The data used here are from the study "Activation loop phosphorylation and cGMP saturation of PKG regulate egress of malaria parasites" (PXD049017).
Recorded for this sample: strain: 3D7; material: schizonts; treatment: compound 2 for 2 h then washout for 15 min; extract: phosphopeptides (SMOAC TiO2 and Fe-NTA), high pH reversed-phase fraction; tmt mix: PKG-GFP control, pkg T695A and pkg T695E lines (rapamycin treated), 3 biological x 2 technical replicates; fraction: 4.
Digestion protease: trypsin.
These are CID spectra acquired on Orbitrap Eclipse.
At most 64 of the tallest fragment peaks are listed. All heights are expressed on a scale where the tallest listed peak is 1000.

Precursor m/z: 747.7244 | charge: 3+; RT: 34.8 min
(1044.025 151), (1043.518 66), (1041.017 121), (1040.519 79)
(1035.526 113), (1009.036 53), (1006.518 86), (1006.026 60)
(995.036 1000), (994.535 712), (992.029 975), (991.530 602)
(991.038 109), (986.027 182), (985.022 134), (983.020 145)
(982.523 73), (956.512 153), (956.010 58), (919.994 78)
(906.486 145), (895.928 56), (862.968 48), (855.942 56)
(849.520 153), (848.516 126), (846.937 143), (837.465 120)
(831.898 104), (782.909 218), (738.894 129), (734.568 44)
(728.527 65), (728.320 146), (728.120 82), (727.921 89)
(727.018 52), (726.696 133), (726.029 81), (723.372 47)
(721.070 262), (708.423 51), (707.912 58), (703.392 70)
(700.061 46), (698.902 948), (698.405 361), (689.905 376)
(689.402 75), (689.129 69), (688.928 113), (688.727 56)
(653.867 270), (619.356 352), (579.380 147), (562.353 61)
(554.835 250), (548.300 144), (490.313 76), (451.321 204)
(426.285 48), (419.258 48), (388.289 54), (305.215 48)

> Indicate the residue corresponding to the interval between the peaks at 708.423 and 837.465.
They sit 129.042 apart, and that matches glutamate (E) (residue mass 129.043).

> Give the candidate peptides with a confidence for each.
(+304.21)-NK(+304.21)QEES(+79.97)EEQK(+304.21) 99%

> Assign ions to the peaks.
m/z 451.321: y1
m/z 579.380: y2
m/z 708.423: y3
m/z 837.465: y4
m/z 419.258: b1
m/z 426.285: b2(2+)
m/z 490.313: b3(2+)
m/z 554.835: b4(2+)
m/z 619.356: b5(2+)
m/z 831.898: b8(2+)
m/z 895.928: b9(2+)
m/z 562.353: y2-NH3
m/z 906.486: y5-H3PO4
m/z 1035.526: y6-H3PO4
m/z 862.968: y9-H3PO4(2+)
m/z 653.867: b6-H3PO4(2+)
m/z 782.909: b8-H3PO4(2+)
m/z 846.937: b9-H3PO4(2+)
m/z 305.215: intact tag

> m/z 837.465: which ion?
The signal at m/z 837.465 is annotated y4: the last 4 residues (EEQK), charge 1+.

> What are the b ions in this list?
b1, b2, b3, b4, b5, b8 and b9.

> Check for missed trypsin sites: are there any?
1 found, after K2.

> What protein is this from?
AP2 domain transcription factor AP2-O2, putative (PF3D7_0516800, Q8I3U0), residues 688 to 697.